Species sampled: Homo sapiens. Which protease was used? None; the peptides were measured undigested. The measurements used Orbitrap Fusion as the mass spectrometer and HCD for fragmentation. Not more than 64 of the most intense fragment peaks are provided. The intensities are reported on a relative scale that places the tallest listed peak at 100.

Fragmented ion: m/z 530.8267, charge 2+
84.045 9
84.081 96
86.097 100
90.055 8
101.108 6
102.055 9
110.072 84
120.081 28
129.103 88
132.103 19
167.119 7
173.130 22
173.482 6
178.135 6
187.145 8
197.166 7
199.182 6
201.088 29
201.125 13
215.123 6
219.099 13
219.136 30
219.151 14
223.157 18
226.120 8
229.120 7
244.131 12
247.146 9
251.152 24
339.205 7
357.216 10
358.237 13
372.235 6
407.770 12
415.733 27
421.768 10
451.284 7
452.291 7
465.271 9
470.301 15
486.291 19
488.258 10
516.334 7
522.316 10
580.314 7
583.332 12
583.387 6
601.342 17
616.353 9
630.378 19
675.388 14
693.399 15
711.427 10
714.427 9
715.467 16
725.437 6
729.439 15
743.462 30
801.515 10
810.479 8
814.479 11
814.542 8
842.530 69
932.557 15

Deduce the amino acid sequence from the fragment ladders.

The precursor at m/z 530.8267, charge 2+, has a neutral mass of 1059.639 Da.

The y ladder begins at 19.018 (water plus a proton) and is read from the C-terminus:
y1 132.103: +113.085 = L/I
y2 219.136: +87.033 = S
y ion 801.515: +582.379 = an unread stretch
y ion 932.557: +131.042 = M
MH+ minus the last y ion: 128.09 = K

b series read N-terminus first; origin at a proton (1.007):
b ion 488.258: +487.251 = an unread stretch
b ion 616.353: +128.095 = K
b ion 729.439: +113.086 = L/I
b ion 842.530: +113.091 = L/I
Step from the last b ion to MH+ less water: 200.11 = a gap that may be L/I + S, or T + V (this step gives no order)

The complement of y 801.515 lies 228.12 from b 488.258: a gap that may be D + L/I, or E + V (this step gives no order)

Together the steps give KM[228.12 Da]KLLSL, with each open stretch written as its mass. L stands for leucine or isoleucine, which have the same mass.

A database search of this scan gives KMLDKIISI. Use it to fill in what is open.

- LD: calculated 228.111, observed 228.12
The peptide's calculated mass is 1059.636 Da.

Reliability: 99%
Annotated peaks:
84.081	imm. K-NH3
86.097	imm. L/I
101.108	a1
132.103	y1
201.125	y2-H2O
219.136	y2
357.216	int. LDK
421.768	b7 2+
470.301	int. LDKI
488.258	b4
522.316	precursor-NH3 2+
616.353	b5
711.427	b6-H2O
729.439	b6
801.515	y7
842.530	b7
932.557	y8